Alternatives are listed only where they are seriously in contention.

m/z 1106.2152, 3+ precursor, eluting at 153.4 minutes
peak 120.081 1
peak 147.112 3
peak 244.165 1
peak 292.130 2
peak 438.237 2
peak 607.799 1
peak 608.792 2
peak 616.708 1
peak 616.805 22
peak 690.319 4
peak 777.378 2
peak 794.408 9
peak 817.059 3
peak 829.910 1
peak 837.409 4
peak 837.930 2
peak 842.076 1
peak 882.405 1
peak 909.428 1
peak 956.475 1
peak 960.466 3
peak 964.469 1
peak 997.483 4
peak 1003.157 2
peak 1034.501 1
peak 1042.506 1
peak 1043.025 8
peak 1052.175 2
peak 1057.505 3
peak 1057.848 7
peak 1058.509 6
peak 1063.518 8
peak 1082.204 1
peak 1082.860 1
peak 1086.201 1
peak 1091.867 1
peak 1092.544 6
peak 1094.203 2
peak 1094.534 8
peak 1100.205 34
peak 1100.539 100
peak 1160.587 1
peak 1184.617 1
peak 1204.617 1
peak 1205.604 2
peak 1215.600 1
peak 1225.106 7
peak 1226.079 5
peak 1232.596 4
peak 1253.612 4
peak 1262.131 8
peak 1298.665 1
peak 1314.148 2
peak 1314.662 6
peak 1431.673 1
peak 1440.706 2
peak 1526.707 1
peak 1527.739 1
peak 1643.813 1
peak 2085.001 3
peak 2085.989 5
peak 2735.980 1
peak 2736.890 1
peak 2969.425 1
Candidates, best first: {"QREFESRLADALQELRAQHEDQVEQYK": "very likely"}
Formula: C141H222N44O49 | Precursor error: +0.2 ppm | Matched intensity: 68% | Bond coverage: 8 of 26 | From protein: Prelamin-A/C (LMNA, P02545) | Protein positions: 234-260 | Order taken from the database: Q1-E5, S6-A9, A11-E14, L15-E20, Q22-E24, Q25-Y26
Peaks accounted for: [(147.11, "y1"), (438.24, "y3"), (794.41, "y6"), (909.43, "y7"), (1643.81, "y13"), (2085.00, "y17"), (1043.03, "y17 2+"), (1100.54, "y18 2+"), (1314.15, "y22 2+"), (690.32, "b5"), (1232.60, "b10"), (616.81, "b10 2+"), (837.41, "b14 2+"), (1204.62, "b20 2+"), (1262.13, "b21 2+"), (777.38, "y6-NH3"), (1034.50, "y17-NH3 2+"), (607.80, "b10-H2O 2+"), (1527.74, "b13-NH3"), (1253.61, "b21-NH3 2+"), (1431.67, "b24-NH3 2+"), (1100.21, "parent-H2O 3+"), (292.13, "internal-QY"), (120.08, "imm. F"), (2085.99, "y17 isotope")]

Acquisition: This one is from Homo sapiens. Sample conditions: method: Q Exactive, LC-MS/MS. The sample was digested using trypsin. Fragmentation method: HCD.